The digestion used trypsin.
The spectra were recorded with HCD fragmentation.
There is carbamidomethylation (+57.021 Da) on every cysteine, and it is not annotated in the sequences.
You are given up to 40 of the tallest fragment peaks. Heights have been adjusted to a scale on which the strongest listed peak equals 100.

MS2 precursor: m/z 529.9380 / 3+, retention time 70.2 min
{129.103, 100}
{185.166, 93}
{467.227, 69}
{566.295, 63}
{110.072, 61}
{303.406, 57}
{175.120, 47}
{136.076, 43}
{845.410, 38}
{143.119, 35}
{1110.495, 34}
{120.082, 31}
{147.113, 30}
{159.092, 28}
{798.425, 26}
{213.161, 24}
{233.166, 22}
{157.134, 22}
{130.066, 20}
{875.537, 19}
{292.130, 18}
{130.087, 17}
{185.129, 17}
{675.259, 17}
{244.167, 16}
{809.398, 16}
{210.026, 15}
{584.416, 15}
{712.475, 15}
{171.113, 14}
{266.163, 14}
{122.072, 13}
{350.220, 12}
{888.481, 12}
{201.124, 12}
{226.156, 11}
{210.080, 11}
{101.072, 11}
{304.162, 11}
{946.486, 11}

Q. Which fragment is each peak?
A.
y1 175.120
y2 304.162
y3 467.227
y4 566.295
y6 809.398
y9 1110.495
b2 213.161
b3 350.220
a2 185.166
HK internal 266.163
immonium H 110.072
immonium Y 136.076
immonium W 159.092

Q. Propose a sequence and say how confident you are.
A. LVHKGEDGWVYER (0.99)

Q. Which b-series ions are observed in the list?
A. b2 and b3.

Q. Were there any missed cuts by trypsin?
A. 1 left uncut: after K4.

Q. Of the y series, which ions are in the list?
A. y1, y2, y3, y4, y6 and y9.

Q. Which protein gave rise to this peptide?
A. pyridoxal 5'-phosphate synthase (sgll, Q9VHZ5), residues 231 to 243.